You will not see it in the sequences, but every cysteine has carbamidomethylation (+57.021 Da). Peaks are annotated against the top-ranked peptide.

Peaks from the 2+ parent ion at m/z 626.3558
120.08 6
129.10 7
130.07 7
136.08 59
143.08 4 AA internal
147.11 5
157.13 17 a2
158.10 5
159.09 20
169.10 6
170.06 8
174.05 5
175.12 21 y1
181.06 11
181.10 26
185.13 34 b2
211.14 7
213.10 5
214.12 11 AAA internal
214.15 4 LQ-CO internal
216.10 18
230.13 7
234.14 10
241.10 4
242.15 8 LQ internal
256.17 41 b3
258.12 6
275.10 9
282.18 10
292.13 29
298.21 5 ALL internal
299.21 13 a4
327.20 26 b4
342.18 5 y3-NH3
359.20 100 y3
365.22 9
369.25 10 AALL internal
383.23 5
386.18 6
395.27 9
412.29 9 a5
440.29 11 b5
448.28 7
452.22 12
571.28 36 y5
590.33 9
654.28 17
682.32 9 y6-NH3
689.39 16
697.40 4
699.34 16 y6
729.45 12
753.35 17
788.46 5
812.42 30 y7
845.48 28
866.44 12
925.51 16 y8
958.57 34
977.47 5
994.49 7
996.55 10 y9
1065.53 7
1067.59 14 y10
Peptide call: LAAALLQPDPSR (near certain)
Precursor mass error: -1.0 ppm | Share of listed intensity explained: 48%

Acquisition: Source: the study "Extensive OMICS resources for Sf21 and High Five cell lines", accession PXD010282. Species in the dataset: Spodoptera frugiperda and Trichoplusia ni. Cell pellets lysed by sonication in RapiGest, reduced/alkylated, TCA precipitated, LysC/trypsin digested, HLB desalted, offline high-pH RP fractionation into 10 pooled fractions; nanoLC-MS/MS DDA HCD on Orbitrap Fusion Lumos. Conditions of this sample: strain: Sf21; material: cells; extract: tryptic peptides, high pH reversed-phase prefractionated; method: MaxQuant Andromeda peak list, HCD FTMS. Digestion protease: trypsin. Multiply charged fragments may be listed at their singly charged m/z, since the data were charge-deconvoluted.